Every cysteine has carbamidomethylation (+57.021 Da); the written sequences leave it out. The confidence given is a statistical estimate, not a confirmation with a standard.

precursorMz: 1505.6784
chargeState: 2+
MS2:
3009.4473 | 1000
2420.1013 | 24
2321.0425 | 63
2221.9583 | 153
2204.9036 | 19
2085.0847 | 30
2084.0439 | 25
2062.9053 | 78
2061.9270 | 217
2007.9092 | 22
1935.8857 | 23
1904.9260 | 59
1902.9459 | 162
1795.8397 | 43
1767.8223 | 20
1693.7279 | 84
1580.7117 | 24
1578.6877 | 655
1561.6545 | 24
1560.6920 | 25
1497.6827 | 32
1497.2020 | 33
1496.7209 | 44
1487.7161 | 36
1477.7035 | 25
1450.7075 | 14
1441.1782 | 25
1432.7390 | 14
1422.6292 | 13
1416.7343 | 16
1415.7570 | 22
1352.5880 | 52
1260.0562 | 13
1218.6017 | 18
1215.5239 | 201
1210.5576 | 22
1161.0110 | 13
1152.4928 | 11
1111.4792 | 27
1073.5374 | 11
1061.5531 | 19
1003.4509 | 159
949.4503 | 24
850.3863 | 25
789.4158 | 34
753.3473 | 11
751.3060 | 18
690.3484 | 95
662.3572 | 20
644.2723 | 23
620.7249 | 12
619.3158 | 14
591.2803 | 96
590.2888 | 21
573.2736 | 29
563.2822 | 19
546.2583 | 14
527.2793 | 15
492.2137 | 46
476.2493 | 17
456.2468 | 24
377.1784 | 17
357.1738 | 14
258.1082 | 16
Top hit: AYGAEVVVCPTAVDPEHPDSYYNVSDR (99%)
Mods: only the fixed ones
Elemental formula: C131H192N34O46S
Calculated monoisotopic mass: 3009.3451 Da
Precursor error: -0.9 ppm
Matched intensity: 55%
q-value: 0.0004
Organism: Streptomyces rimosus
Measured neutral mass: 3009.342 Da
Stretches of unproven order: A1-E5, P10-A12, P15-E16, P18-D19, S20-Y21, S25-R27
Annotated peaks: 258.1082 int. GAE; 377.1784 y(3); 476.2493 y(4); 492.2137 b(5); 563.2822 a(6); 573.2736 b(6)-H2O; 590.2888 y(5); 591.2803 b(6); 662.3572 a(7); 690.3484 b(7); 753.3473 y(6); 789.4158 b(8); 949.4503 b(9); 1003.4509 y(8); 1111.4792 y(19)++; 1152.4928 y(20)-NH3++; 1161.0110 y(20)++; 1210.5576 y(21)++; 1215.5239 y(10); 1218.6017 b(12); 1352.5880 y(11); 1560.6920 y(13)-H2O; 1561.6545 y(13)-NH3; 1578.6877 y(13); 1693.7279 y(14); 1795.8397 b(17); 2007.9092 b(19); 2061.9270 y(18); 2204.9036 y(19)-NH3; 2221.9583 y(19); 2321.0425 y(20); 2420.1013 y(21)

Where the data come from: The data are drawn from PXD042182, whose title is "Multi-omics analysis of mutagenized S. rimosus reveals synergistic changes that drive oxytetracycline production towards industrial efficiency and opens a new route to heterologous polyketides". Species sampled: Streptomyces rimosus subsp. rimosus. Recorded for this sample: material: cells. Proteolysis: trypsin. Instrument of acquisition: Q Exactive HF. Where isotope peaks gave a fragment's charge, it was converted to its singly charged m/z.